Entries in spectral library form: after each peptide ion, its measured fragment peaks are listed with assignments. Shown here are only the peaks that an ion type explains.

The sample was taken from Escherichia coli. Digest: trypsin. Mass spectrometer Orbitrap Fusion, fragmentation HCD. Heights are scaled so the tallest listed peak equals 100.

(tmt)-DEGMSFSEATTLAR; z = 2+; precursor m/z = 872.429
175.118 100% y1
345.203 50% b1
474.245 47% b2
863.422 45% parent-H2O++
749.339 43% b5
1399.647 39% y13
1270.608 39% y12
1112.480 34% b8
662.306 34% b4
531.267 31% b3
896.407 30% b6
632.372 28% y6
1183.517 26% b9
ID confidence: very strong

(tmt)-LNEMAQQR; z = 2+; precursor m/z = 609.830
586.346 100% b3
717.387 99% b4
788.424 91% b5
175.119 87% y1
876.399 82% y7
916.482 60% b6
601.317 57% parent-NH3++
633.314 46% y5
343.261 42% b1
315.266 36% a1
286.151 27% y2-NH3
457.304 27% b2
158.092 22% y1-NH3
558.351 22% a3
762.356 20% y6
888.487 18% a6
600.825 18% parent-H2O++
760.429 15% a5
689.392 15% a4
1044.539 15% b7
502.273 14% y4
859.373 13% y7-NH3
ID confidence: very strong

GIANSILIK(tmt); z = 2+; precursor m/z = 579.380
602.450 100% y3
376.282 73% y1
489.366 67% y2
715.534 25% y4
143.118 21% a2
802.566 17% y5
171.113 16% b2
255.109 9% ANS-H2O internal
273.119 8% ANS internal
186.087 7% AN internal
916.608 7% y6
242.150 6% b3
426.198 5% b5-NH3
202.082 5% NS internal
315.166 5% NSI internal
ID confidence: very strong

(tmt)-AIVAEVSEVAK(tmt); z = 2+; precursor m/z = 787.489
414.297 100% b2
301.213 93% b1
713.444 77% b5
513.365 74% b3
1061.608 70% y8
447.318 53% y2
376.281 52% y1
762.461 51% y5
1160.676 51% y9
584.402 44% b4
861.529 36% y6
812.513 36% b6
1028.586 36% b8
546.387 30% y3
990.571 30% y7
386.302 29% a2
1127.654 29% b9
273.218 26% a1
1273.760 25% y10
899.544 21% b7
778.482 19% parent-H2O++
1010.575 17% b8-H2O
675.429 17% y4
485.370 13% a3
1198.693 13% b10
685.449 11% a5
784.517 5% a6
300.155 5% VAE internal
ID confidence: very strong